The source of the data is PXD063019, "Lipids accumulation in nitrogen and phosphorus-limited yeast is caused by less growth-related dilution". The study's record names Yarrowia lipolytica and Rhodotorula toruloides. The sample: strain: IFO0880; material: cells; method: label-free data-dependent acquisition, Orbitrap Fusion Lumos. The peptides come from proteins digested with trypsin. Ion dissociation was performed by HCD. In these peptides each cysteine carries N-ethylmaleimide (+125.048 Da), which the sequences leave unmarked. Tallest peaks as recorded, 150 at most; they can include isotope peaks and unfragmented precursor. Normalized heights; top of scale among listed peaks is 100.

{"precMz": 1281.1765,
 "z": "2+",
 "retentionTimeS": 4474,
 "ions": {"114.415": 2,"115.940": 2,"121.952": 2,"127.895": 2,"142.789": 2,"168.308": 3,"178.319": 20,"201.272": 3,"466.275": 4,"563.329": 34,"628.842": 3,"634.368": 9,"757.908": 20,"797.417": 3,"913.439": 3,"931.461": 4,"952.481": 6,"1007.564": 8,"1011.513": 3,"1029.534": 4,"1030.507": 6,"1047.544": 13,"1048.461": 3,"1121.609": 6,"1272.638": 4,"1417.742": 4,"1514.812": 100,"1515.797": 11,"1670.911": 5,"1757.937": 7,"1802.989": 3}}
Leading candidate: LTSFLNQSGVPPAQNPLYAPPPPR (prob. 0.90)
PTMs: none; Molecular formula: C118H181N31O33; Calculated mass: 2560.3438 Da; Precursor mass error: -2.1 ppm; Explained intensity: 76%; Backbone bonds with an ion: 10 of 23; Observed mass: 2560.338 Da
Matched peaks: y4 = 466.275; y5 = 563.329; y6 = 634.368; y14^2 = 757.908; y7 = 797.417; b9-NH3 = 931.461; y9 = 1007.564; b10-H2O = 1029.534; b10-NH3 = 1030.507; b10 = 1047.544; y10 = 1121.609; y13 = 1417.742; y14 = 1514.812; y16 = 1670.911; y17 = 1757.937